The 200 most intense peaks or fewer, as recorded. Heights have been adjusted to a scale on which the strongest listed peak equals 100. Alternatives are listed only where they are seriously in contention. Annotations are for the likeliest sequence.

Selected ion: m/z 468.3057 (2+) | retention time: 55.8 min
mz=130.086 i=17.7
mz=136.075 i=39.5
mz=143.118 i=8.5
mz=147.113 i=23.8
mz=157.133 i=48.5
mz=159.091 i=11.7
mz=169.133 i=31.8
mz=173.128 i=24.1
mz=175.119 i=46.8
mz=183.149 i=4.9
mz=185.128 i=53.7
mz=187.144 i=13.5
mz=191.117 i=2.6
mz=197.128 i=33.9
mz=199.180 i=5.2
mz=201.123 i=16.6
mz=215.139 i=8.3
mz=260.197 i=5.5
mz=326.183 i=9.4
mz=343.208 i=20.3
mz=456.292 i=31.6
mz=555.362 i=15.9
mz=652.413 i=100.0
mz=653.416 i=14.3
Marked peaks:
175.119  y1
343.208  y3
456.292  y4
555.362  y5
652.413  y6
185.128  b2
326.183  y3-NH3
157.133  a2
169.133  internal VP-CO
197.128  internal VP
653.416  y6 isotope
Best candidate: ALVPVLPAR - 99%
Calculated monoisotopic mass: 934.5964 Da | Precursor mass error: +0.5 ppm | Bonds covered: 6 of 8 | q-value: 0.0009 | Measured neutral mass: 934.597 Da | Residues whose order the peaks leave open: A1-L2, P7-A8

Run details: For digestion, trypsin was used. Data acquired on Q Exactive.